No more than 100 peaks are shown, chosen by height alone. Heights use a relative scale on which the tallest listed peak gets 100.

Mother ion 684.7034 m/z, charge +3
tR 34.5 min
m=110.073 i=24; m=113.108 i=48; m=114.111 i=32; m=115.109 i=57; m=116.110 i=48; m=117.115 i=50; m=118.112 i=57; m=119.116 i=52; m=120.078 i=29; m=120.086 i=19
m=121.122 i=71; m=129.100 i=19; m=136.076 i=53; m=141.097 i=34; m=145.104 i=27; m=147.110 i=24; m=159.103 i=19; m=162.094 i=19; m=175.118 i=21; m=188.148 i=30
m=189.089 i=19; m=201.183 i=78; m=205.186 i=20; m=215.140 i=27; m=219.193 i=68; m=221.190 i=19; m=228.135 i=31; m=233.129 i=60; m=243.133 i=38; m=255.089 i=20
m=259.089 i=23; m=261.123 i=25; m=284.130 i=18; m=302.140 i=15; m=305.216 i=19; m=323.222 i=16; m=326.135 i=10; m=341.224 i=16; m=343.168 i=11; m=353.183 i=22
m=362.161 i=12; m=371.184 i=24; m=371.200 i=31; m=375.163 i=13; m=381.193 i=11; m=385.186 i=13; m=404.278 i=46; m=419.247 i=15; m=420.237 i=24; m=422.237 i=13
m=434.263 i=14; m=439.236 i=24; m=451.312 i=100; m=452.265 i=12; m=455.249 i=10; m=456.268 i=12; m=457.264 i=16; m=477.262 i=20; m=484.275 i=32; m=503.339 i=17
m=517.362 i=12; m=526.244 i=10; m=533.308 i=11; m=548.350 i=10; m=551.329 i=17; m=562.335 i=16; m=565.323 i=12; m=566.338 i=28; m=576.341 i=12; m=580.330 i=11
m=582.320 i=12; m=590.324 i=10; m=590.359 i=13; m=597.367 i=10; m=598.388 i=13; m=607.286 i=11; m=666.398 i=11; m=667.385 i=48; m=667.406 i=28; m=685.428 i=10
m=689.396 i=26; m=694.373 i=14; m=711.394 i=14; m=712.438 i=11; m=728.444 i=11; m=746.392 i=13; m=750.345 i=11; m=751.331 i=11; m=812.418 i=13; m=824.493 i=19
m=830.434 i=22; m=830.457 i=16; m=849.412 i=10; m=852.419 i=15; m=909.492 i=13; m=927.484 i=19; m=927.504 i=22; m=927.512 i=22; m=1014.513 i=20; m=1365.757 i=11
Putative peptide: LEQLLNLDVSPYTDK[+304.2054] (confident)
Calculated mass: 2051.1093 Da; Matched intensity: 39%; Bond coverage: 11 of 14; Neutral mass: 2051.088 Da
Peak labels: 113.108 tag reporter, 114.111 tag reporter, 115.109 tag reporter, 116.110 tag reporter, 117.115 tag reporter, 118.112 tag reporter, 119.116 tag reporter, 121.122 tag reporter, 136.076 Y immonium, 215.140 a2, 243.133 b2, 353.183 b3-H2O, 371.200 b3, 451.312 y1, 455.249 y5-H2O++, 484.275 b4, 566.338 y2, 580.330 b5-NH3, 597.367 b5, 667.385 y3, 694.373 b6-NH3, 711.394 b6, 824.493 b7, 830.457 y4, 909.492 y5-H2O, 927.512 y5

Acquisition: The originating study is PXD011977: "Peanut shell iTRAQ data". Sample: Arachis hypogaea. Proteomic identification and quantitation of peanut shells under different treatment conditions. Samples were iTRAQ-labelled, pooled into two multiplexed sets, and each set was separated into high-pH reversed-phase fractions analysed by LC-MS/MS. Sample details: run type: fraction series; material: shell; extract: high-pH reversed-phase peptide fraction; itraq channels: mixed treatment conditions. The peptides come from proteins digested with trypsin. What were the spectra measured on? TripleTOF 5600.